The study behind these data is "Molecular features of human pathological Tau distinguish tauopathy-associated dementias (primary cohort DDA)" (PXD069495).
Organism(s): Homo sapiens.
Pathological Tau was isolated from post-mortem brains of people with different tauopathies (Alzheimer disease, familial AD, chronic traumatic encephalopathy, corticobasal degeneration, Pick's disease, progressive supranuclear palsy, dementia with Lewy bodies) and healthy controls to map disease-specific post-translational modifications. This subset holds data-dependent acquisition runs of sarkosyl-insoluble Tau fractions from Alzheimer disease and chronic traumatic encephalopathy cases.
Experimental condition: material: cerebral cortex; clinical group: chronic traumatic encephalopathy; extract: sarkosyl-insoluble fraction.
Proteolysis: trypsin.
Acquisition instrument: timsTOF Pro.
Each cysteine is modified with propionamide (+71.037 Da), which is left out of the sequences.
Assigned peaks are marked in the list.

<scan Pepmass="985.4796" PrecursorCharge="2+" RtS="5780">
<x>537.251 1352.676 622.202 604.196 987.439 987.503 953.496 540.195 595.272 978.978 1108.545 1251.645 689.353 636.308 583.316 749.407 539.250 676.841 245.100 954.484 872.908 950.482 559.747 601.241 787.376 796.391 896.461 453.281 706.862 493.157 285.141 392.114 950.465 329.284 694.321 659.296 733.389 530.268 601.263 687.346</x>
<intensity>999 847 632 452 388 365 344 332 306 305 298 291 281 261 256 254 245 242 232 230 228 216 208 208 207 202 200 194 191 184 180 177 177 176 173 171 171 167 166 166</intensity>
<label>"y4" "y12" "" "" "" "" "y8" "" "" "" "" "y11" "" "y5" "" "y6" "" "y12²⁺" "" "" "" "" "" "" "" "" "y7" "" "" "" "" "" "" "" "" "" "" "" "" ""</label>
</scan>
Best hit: LSDQCTGLQGFLVFHSF (90%)
Calculated monoisotopic mass: 1968.9404 Da | Explained intensity: 30% | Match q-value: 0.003 | Source protein: Tubulin alpha-4A chain (TUBA4A, P68366) | Residues: 125-141 | Neutral mass: 1968.945 Da | Specificity: one end was not made by the enzyme